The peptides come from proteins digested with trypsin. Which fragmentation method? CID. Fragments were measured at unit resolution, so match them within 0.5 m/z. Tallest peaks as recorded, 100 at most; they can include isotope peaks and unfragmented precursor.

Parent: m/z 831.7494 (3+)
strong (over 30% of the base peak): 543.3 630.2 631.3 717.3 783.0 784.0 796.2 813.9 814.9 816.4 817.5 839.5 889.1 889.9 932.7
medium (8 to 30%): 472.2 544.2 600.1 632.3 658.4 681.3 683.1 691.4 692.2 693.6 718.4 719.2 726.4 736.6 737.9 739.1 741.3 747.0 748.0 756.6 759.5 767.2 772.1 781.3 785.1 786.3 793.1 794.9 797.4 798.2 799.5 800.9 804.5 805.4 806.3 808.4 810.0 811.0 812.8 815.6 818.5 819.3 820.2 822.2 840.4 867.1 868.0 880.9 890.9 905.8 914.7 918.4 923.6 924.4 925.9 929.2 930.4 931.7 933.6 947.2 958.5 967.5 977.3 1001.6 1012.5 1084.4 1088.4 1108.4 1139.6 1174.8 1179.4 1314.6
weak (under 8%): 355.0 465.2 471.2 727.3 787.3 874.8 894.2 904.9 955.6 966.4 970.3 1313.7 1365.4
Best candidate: ITQQEFTEMAWQAIVSSPEVAK, probability 99%
Modified residues: none
Elemental formula: C111H173N27O36S
Mass error: +0.3 ppm
Share of listed intensity explained: 36%
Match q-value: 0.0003
Peak assignments: 630.2 [y6]; 889.1 [b15++]; 783.0 [b13++]; 932.7 [b16++]; 816.4 [y8]; 631.3 [y6 isotope]; 717.3 [y7]; 543.3 [y5]; 839.5 [b14++]; 693.6 [y13++]; 718.4 [y7 isotope]; 1179.4 [b10]; 544.2 [y5 isotope]; 1314.6 [y12]; 600.1 [b5]; 977.3 [b8]; 1108.4 [b9]; 471.2 [b4]; 1365.4 [b11]; 465.2 [y9++]